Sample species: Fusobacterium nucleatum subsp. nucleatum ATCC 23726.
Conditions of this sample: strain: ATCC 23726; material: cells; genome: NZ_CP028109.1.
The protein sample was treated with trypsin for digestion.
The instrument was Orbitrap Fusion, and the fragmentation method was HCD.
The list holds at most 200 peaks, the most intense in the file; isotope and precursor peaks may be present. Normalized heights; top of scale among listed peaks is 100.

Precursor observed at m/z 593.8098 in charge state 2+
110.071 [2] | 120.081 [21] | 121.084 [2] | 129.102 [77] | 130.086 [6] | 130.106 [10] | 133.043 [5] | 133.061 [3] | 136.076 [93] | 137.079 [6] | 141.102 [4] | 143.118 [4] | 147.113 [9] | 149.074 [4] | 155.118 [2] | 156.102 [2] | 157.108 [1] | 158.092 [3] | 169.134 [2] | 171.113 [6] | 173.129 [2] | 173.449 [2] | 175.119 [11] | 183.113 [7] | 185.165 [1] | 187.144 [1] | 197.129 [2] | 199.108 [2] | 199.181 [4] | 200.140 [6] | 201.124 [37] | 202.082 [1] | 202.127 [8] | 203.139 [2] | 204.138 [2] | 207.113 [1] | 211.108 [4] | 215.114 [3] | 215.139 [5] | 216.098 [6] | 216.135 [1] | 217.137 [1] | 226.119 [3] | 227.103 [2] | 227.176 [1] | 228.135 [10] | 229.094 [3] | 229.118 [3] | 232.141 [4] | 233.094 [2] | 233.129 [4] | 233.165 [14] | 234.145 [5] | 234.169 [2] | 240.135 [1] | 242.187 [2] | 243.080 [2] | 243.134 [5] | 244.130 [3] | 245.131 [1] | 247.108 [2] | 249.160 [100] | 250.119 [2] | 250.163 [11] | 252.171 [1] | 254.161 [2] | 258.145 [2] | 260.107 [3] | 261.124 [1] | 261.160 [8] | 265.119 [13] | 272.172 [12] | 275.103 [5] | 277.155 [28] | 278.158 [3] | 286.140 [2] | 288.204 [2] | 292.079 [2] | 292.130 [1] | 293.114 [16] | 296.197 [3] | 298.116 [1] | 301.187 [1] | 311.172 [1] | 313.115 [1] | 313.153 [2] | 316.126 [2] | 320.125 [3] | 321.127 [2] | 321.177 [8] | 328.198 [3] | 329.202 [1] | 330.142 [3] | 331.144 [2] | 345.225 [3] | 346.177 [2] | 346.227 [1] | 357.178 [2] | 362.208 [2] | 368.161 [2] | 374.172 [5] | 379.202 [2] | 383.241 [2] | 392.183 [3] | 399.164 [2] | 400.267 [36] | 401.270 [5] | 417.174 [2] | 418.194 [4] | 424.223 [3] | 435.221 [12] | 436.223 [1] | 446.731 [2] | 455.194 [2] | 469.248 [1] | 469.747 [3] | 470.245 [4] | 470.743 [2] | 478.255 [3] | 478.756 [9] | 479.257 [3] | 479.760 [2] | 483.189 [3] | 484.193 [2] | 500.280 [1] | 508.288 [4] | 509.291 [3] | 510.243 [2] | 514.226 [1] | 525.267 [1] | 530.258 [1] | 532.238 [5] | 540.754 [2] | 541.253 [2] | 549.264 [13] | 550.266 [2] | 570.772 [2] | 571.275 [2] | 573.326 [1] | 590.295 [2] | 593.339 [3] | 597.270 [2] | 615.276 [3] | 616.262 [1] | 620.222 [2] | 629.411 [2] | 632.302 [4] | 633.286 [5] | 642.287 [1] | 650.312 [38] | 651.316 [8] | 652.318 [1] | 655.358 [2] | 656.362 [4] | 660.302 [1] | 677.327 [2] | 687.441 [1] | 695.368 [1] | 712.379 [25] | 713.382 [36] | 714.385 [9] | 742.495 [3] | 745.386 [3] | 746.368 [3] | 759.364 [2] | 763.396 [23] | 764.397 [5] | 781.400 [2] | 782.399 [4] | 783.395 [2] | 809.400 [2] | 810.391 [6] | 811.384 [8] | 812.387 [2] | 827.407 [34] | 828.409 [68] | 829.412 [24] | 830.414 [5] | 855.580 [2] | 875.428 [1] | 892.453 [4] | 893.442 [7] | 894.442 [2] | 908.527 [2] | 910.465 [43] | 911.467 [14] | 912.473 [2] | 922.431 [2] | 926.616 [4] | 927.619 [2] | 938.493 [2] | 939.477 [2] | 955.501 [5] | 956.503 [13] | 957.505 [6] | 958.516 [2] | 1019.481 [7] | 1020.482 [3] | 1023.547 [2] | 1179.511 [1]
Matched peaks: 147.113 y1 +K, 234.145 y2 +S, 321.177 y3 +S, 435.221 y4 +N, 549.264 y5 +N, 650.312 y6 +T, 763.396 y7 +L, 910.465 y8 +F, 1023.547 y9 +I, 277.155 b2 +YI, 424.223 b3 +F, 129.102 y1-H2O, 130.086 y1-NH3, 216.135 y2-H2O, 418.194 y4-NH3, 532.238 y5-NH3, 632.302 y6-H2O, 633.286 y6-NH3, 745.386 y7-H2O, 746.368 y7-NH3, 892.453 y8-H2O, 893.442 y8-NH3, 446.731 y8-H2O++, 249.160 a2, 187.144 internal LT-CO, 197.129 internal LT-H2O, 202.082 internal NS, 215.139 internal LT, 216.098 internal TN, 229.094 internal NN, 233.165 internal IF-CO, 261.160 internal IF, 298.116 internal NNS-H2O, 316.126 internal NNS, 330.142 internal TNN, 362.208 internal FLT, 417.174 internal TNNS, 120.081 imm(F), 136.076 imm(Y), 121.084 imm(F) M+1, 130.106 y1-H2O M+1, 137.079 imm(Y) M+1, 234.169 internal IF-CO M+1, 250.163 a2 M+1, 278.158 b2 M+1, 436.223 y4 M+1, 550.266 y5 M+1, 651.316 y6 M+1, 652.318 y6 M+2, 764.397 y7 M+1, 894.442 y8-NH3 M+1, 911.467 y8 M+1, 912.473 y8 M+2
Leading candidate: YIFLTNNSSK 0.99
PTMs: none
Molecular formula: C54H83N13O17
Calculated monoisotopic mass: 1185.6030 Da
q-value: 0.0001
Organism: Fusobacterium nucleatum
Residues whose order the peaks leave open: none